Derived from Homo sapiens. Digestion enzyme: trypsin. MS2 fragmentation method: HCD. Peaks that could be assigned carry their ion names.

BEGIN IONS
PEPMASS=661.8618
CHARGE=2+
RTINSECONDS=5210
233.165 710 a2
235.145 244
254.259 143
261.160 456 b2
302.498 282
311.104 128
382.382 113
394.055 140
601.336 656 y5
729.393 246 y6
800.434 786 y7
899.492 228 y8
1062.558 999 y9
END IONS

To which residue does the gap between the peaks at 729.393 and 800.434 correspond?
A gap of 71.041 fits alanine (A), residue mass 71.037.

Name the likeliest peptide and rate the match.
1) FIYVAQPTLDR (prob. 99%)

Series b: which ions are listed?
b2.

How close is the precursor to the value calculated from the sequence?
The error is +4.5 ppm, given a calculated m/z of 661.8588.